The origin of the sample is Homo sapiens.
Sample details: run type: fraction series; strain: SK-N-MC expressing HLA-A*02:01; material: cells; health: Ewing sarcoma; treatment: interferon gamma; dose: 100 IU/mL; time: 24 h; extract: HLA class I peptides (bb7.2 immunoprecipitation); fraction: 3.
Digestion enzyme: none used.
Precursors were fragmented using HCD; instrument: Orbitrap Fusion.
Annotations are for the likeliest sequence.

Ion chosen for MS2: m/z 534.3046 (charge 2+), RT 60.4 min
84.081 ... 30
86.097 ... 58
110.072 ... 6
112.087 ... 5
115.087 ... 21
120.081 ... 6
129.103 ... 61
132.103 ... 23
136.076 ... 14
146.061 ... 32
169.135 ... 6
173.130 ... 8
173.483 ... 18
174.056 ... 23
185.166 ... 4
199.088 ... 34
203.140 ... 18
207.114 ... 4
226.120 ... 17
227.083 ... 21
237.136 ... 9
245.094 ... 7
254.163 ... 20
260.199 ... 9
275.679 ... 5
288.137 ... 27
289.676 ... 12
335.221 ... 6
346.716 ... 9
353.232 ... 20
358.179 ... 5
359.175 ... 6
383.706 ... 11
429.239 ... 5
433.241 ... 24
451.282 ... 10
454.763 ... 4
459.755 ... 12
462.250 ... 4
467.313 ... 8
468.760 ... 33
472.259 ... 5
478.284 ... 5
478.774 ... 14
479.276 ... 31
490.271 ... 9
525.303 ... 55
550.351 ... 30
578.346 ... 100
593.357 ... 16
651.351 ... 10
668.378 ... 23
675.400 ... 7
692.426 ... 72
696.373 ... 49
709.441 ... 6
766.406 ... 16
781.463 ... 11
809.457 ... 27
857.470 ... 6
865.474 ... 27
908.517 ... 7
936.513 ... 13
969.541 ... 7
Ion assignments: 578.346 (b6); 86.097 (imm L/I); 525.303 (precursor-H2O++); 468.760 (b9++); 550.351 (a6); 865.474 (b8); 433.241 (b8++); 132.103 (y1); 353.232 (b3); 203.140 (y2); 226.120 (int. PAG); 936.513 (b9); 289.676 (b6++); 459.755 (b9-H2O++); 490.271 (y4); 908.517 (a9); 335.221 (b3-H2O); 359.175 (int. TWA); 112.087 (imm R-NH3); 472.259 (y4-H2O)
Top hit: RVPPAGTWAL (0.80)
Measured neutral mass: 1066.595 Da